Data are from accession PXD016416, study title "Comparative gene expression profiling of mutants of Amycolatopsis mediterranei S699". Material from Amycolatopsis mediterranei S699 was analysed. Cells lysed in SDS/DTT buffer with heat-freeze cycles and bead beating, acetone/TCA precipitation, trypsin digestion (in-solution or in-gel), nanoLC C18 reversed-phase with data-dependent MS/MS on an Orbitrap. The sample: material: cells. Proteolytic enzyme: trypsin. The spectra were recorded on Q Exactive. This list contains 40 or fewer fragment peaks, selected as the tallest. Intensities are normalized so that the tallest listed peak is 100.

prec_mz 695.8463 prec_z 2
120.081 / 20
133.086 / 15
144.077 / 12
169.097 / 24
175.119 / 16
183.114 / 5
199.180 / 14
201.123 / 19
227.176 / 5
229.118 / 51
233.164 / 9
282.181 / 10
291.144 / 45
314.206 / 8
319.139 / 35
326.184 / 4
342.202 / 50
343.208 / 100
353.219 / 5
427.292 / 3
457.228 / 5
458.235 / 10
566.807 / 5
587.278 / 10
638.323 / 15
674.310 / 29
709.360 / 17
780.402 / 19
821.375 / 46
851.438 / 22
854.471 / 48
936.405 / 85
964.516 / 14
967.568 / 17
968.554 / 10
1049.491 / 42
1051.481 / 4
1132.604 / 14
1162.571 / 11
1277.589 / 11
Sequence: IDIIDFSEDPAR
Certainty: 99%
Runners-up: none
Modifications: none | Chemical formula: C61H95N15O22 | Theoretical neutral mass: 1389.6776 Da | Precursor mass error: +0.3 ppm | Explained intensity: 63% | Bonds covered: 10 of 11 | Residues the ladder does not order: P10-A11
Fragment ions:
120.081 / 20 (Imm-F)
133.086 / 15 (none)
144.077 / 12 (none)
169.097 / 24 (int(PA))
175.119 / 16 (y1)
183.114 / 5 (none)
199.180 / 14 (int(II-CO))
201.123 / 19 (a2)
227.176 / 5 (int(II))
229.118 / 51 (b2)
233.164 / 9 (none)
282.181 / 10 (none)
291.144 / 45 (none)
314.206 / 8 (a3)
319.139 / 35 (none)
326.184 / 4 (y3-NH3)
342.202 / 50 (b3)
343.208 / 100 (y3)
353.219 / 5 (none)
427.292 / 3 (none)
457.228 / 5 (int(DIID))
458.235 / 10 (y4)
566.807 / 5 (none)
587.278 / 10 (y5)
638.323 / 15 (none)
674.310 / 29 (y6)
709.360 / 17 (none)
780.402 / 19 (none)
821.375 / 46 (y7)
851.438 / 22 (none)
854.471 / 48 (none)
936.405 / 85 (y8)
964.516 / 14 (none)
967.568 / 17 (none)
968.554 / 10 (none)
1049.491 / 42 (y9)
1051.481 / 4 (none)
1132.604 / 14 (none)
1162.571 / 11 (y10)
1277.589 / 11 (y11)